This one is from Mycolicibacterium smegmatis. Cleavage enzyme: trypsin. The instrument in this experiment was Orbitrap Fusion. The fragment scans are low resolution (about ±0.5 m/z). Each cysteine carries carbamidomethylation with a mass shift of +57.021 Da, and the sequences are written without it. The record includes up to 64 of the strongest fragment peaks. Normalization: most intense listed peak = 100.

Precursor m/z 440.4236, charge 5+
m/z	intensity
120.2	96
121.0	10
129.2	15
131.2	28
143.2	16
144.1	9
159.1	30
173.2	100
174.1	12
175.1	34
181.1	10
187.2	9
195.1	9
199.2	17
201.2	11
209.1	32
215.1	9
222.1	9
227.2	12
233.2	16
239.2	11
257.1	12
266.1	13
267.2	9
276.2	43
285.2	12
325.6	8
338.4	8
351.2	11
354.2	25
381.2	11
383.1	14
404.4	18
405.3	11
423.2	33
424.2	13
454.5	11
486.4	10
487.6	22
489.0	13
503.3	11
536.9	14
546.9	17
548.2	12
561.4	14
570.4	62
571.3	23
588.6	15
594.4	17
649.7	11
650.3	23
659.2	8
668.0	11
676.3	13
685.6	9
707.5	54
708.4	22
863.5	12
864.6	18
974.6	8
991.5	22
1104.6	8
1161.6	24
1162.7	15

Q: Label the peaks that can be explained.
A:
120.2 → immonium F
570.4 → y(4)
707.5 → y(5)
276.2 → y(2)
175.1 → y(1)
423.2 → y(3)
159.1 → b(2)
131.2 → a(2)
354.2 → y(5)²⁺
1161.6 → y(10)
650.3 → y(11)²⁺
571.3 → y(4) M+1
991.5 → y(8)
708.4 → y(5) M+1
1162.7 → y(10) M+1
424.2 → y(3) M+1
863.5 → y(7)
503.3 → y(13)³⁺
685.6 → y(12)²⁺
1104.6 → y(9)

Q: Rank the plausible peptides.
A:
1. ASLFGDTHAHGIQGVHFFTR (prob. 0.99)

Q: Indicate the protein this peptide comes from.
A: methylmalonate-semialdehyde dehydrogenase (CoA acylating) (MSMEI_2387, I7FBH2), residues 454 to 473.

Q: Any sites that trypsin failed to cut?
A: There are none.

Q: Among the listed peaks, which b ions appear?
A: b2.

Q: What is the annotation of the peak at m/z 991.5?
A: m/z: 991.5 | Ion: y(8) | Description: the last 8 residues (QGVHFFTR), charge 1+